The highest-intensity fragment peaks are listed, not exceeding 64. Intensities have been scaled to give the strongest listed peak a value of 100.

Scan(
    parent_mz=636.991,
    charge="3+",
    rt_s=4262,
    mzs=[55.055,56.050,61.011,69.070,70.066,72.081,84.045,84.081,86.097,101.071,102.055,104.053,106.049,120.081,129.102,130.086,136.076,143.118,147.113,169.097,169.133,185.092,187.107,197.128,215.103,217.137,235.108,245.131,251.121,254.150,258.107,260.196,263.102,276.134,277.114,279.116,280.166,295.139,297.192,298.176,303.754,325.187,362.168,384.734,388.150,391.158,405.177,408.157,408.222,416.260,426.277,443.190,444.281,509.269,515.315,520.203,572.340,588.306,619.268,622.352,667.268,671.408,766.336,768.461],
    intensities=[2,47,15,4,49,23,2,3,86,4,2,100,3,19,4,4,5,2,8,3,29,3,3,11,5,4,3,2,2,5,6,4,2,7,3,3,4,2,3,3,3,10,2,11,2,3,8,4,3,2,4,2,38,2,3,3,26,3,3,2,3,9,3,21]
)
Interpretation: VDFQEFMIMPVGAPSIK
Estimated confidence: 99%
Lower-ranked matches: none
Mods: none
Elemental formula: C88H137N19O24S2
Calculated mass: 1907.9525 Da
Bond coverage: 11 of 16
Taxon: Fructobacillus tropaeoli
Precursor neutral mass: 1907.951 Da
Fragment assignments:
70.066: Imm-P
72.081: Imm-V
84.045: Imm-E-H2O
84.081: Imm-K-NH3
86.097: Imm-L/I
101.071: Imm-Q
102.055: Imm-E
104.053: Imm-M
120.081: Imm-F
129.102: y1-H2O
130.086: y1-NH3
147.113: y1
169.097: internal-AP
169.133: internal-PV-CO
185.092: internal-PS
187.107: a2
197.128: internal-PV
215.103: b2
217.137: internal-MI-CO
235.108: internal-DF-CO
245.131: internal-MI
251.121: internal-FM-CO
254.150: internal-PVG
258.107: internal-QE
260.196: y2
263.102: internal-DF
276.134: internal-FQ
279.116: internal-FM
280.166: internal-PSI-H2O
298.176: internal-PSI
325.187: internal-PVGA
362.168: b3
384.734: y8²⁺
391.158: internal-DFQ
405.177: internal-FQE
408.157: internal-EFM
444.281: y4
509.269: internal-PVGAPS
515.315: y5
520.203: internal-DFQE
572.340: y6
619.268: b5
671.408: y7
766.336: b6
768.461: y8

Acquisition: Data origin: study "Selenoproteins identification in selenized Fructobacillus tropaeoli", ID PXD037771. Source organism: Fructobacillus tropaeoli. The protein sample was treated with trypsin for digestion. How were the spectra acquired? On Q Exactive HF, using HCD.